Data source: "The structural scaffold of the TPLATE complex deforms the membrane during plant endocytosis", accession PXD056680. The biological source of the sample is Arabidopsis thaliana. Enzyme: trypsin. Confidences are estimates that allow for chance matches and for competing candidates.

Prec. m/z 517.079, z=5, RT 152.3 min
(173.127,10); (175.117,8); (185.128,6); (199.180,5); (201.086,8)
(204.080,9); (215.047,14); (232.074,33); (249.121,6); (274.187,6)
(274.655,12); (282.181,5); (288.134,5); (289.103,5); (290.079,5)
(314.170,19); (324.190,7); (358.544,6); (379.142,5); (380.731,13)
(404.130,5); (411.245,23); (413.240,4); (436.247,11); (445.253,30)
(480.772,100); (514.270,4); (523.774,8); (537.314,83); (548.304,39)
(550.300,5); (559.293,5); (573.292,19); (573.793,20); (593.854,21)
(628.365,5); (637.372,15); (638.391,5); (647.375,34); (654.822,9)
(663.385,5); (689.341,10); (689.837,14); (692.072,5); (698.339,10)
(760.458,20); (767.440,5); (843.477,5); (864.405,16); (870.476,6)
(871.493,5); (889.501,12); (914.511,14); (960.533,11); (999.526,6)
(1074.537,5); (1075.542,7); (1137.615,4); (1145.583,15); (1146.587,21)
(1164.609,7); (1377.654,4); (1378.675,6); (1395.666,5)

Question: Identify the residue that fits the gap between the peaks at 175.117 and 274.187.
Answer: The residue mass of valine (V) is 99.068, which matches the gap of 99.070.

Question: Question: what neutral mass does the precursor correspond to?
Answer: It comes to 2580.359 Da, via (m/z − 1.00728) × 5.

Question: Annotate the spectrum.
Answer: 175.12 -> y1 | 185.13 -> internal LA | 201.09 -> internal AE | 204.08 -> a2 | 232.07 -> b2 | 274.19 -> y2 | 274.66 -> y4++ | 282.18 -> internal PLA | 314.17 -> internal LAE | 324.19 -> y5++ | 358.54 -> y9+++ | 379.14 -> b3 | 380.73 -> y6++ | 411.25 -> y3 | 413.24 -> internal AEIV | 436.25 -> y7-H2O++ | 445.25 -> y7++ | 480.77 -> y8++ | 537.31 -> y9++ | 548.30 -> y4 | 573.29 -> b10++ | 573.79 -> b10++ isotope | 593.85 -> y10++ | 628.37 -> y11-H2O++ | 637.37 -> y11++ | 647.38 -> y5 | 654.82 -> b11++ | 689.34 -> b12-H2O++ | 689.84 -> b12-H2O++ isotope | 692.07 -> y18+++ | 698.34 -> b12++ | 760.46 -> y6 | 864.41 -> b7 | 871.49 -> y7-H2O | 889.50 -> y7 | 960.53 -> y8 | 1074.54 -> b9 | 1145.58 -> b10 | 1146.59 -> b10 isotope | 1377.65 -> b12-H2O | 1395.67 -> b12

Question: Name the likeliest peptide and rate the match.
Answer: AC(cam)FESLRPLAYSLLAEIVHHVR - 0.99

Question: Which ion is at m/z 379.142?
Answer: At m/z 379.142: b3, corresponding to the first 3 residues (ACF), charge 1+.

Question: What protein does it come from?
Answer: (thale cress) hypothetical protein (AT9943_LOCUS17649, A0A7G2F699), residues 803 to 824 (not unique: other genes encoding it, 10).